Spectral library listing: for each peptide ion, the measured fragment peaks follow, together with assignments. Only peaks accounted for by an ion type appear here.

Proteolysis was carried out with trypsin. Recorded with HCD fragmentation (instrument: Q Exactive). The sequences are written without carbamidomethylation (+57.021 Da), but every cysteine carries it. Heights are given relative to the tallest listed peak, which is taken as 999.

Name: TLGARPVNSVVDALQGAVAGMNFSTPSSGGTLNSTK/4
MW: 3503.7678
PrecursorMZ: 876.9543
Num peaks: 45
242.150 99 LQ internal
246.090 65 MN internal
248.160 82 y2
257.124 90 QGA internal
262.118 72 NF internal
286.139 101 VDA internal
299.171 105 LQG internal
300.155 78 DAL internal
303.112 84 GMN internal
311.171 122 PVN internal
325.186 92 b4-H2O
335.192 90 y3
356.192 54 QGAV internal
374.150 51 AGMN internal
398.203 61 PVNS internal
439.746 93 b9-H2O^2
448.751 125 b9^2
449.235 113 y4
489.280 122 b10-H2O^2
498.286 160 b10^2
499.298 103 b5
524.767 404 y11^2
562.320 80 y5
605.333 360 b12^2
631.846 76 b13-H2O^2
632.343 84 b13-NH3^2
640.851 237 b13^2
720.393 67 y7
777.408 201 y8
789.933 153 b16^2
809.461 69 b8
864.442 216 y9
896.498 128 b9
951.472 162 y10
967.566 61 a10
995.563 217 b10
1030.516 104 y11-H2O
1048.526 999 y11
1094.632 91 b11
1149.575 134 y12
1209.658 146 b12
1236.606 167 y13
1280.698 140 b13
1383.676 54 y14
1393.778 127 b14
Posterior probability: 99%